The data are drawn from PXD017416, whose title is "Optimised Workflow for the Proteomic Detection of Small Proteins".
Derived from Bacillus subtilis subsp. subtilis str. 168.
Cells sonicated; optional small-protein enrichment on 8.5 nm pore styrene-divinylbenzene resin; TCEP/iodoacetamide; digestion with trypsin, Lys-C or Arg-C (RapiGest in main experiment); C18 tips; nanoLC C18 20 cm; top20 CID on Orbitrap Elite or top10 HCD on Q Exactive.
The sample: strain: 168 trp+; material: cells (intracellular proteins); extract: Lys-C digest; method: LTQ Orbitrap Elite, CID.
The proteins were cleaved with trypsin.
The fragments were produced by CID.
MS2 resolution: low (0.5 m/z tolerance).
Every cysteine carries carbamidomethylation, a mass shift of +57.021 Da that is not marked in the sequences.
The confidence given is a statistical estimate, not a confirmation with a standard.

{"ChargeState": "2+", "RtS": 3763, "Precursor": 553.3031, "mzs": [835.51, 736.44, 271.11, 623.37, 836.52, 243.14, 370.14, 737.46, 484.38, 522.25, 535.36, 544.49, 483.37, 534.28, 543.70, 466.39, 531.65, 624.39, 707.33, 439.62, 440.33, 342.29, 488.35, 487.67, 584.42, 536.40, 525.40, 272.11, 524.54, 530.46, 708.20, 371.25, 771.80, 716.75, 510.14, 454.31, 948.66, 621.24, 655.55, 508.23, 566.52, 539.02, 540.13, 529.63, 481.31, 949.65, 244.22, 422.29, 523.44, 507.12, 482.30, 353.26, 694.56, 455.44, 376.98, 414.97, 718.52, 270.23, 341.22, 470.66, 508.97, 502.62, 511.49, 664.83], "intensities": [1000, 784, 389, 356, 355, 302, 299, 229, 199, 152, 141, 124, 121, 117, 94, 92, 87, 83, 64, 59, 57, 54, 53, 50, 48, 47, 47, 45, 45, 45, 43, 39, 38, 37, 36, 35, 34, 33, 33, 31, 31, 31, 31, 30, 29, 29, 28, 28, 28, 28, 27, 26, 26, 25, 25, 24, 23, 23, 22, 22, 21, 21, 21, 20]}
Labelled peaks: a2 at 243.14; b2 at 271.11; a3 at 342.29; b3 at 370.14; b3 isotope at 371.25; b4 at 483.37; y4 at 522.25; y4 isotope at 523.44; p-H2O^2 at 544.49; b5 at 584.42; y5 at 623.37; y5 isotope at 624.39; y6 at 736.44; y6 isotope at 737.46; y7 at 835.51; y7 isotope at 836.52; y8 at 948.66
First choice: (+26.02)-MLVITPYDK
Est. probability: 0.60
Other possibilities: other (prob. 0.40)
Observed mass: 1104.592 Da